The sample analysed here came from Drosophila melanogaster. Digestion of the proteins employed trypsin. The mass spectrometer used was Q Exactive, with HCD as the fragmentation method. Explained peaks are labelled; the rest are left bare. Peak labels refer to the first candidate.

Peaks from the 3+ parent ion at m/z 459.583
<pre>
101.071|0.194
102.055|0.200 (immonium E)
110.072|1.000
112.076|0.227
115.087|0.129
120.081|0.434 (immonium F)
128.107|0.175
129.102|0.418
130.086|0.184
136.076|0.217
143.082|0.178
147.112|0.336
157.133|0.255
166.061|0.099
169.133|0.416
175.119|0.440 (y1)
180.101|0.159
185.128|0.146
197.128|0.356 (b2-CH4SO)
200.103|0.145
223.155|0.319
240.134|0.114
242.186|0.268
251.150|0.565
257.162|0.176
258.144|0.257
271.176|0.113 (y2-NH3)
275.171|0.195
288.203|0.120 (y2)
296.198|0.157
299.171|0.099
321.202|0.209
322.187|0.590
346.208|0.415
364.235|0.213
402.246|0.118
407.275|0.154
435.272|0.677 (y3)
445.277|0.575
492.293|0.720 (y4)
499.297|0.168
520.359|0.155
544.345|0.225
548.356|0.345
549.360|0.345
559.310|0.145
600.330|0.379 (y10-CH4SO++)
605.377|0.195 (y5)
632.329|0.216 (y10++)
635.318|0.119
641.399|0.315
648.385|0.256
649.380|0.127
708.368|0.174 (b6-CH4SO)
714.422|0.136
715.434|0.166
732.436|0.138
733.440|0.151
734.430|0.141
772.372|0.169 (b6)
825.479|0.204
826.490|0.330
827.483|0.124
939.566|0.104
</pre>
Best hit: LM(+15.99)RPEELGFLR
Conf.: probable
Elemental formula: C61H101N17O17S | Calculated monoisotopic mass: 1375.7282 Da | Intensity explained: 25% | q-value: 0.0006 | Protein match: Probable ATP-dependent RNA helicase pitchoune (pit, Q9VD51) | Observed mass: 1375.727 Da | Specificity: one end was not made by the enzyme | Order taken from the database: M2-E6